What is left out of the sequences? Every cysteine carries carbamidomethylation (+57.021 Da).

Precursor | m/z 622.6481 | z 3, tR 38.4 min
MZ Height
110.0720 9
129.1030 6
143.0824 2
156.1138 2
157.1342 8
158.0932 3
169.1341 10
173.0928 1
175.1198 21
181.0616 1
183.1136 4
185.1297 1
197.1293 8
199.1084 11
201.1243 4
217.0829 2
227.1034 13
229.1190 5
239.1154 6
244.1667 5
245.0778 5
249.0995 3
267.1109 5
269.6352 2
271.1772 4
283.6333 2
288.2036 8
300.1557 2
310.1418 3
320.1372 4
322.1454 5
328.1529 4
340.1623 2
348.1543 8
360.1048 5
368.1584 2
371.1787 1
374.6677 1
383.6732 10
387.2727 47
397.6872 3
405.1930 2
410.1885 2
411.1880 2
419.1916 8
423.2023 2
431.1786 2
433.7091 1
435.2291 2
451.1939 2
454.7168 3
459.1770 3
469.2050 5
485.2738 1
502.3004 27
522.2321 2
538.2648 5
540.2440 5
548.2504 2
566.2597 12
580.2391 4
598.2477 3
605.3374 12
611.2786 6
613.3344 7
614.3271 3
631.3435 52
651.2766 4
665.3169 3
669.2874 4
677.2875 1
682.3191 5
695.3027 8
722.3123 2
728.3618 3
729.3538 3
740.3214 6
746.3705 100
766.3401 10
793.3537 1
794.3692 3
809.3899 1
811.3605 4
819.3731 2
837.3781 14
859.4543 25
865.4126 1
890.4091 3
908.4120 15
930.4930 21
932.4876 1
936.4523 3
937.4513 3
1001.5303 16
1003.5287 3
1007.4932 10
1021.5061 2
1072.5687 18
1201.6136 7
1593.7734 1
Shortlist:
1. VPETTHEAAAIDEDVLR	very high
Mods: none | Molecular formula: C79H128N22O30 | Calculated mass: 1864.9167 Da | Mass error: +3.1 ppm | Bonds covered: 12 of 16 | Protein: RING-type E3 ubiquitin-protein ligase PPIL2 (PPIL2, Q13356) | Species: Homo sapiens | Precursor neutral mass: 1864.922 Da
Peak labels: {"y6+": 746.3705, "y5+": 631.3435, "y3+": 387.2727, "y4+": 502.3004, "y7+": 859.4543, "y1+": 175.1198, "y8+": 930.4930, "y10+": 1072.5687, "y9+": 1001.5303, "internal PE": 227.1034, "internal PETTH": 566.2597, "internal PE-CO": 199.1084, "a2+": 169.1341, "imm H": 110.0720, "internal PETTHE": 695.3027, "y2+": 288.2036, "b2+": 197.1293, "internal AI-CO": 157.1342, "y11+": 1201.6136, "y5-H2O+": 613.3344, "internal TH": 239.1154, "internal DED": 360.1048, "internal ETTH": 469.2050, "internal HE": 267.1109, "internal DE": 245.0778, "internal ID": 229.1190, "y2-NH3+": 271.1772, "internal PET": 328.1529, "internal ID-CO": 201.1243, "internal DEDV": 459.1770, "b9+ isotope": 937.4513, "b7++": 397.6872, "b9+": 936.4523, "internal PET-H2O": 310.1418, "internal HE-H2O": 249.0995, "y6-H2O+": 728.3618, "y1-NH3+": 158.0932, "b7+": 794.3692, "internal THE": 368.1584, "internal DE-CO": 217.0829, "internal AA": 143.0824, "internal TTH": 340.1623, "internal AID": 300.1557, "y4-NH3+": 485.2738, "internal AI": 185.1297, "b8+": 865.4126}

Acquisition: The origin of the sample is Homo sapiens. MS/MS fragmentation: HCD.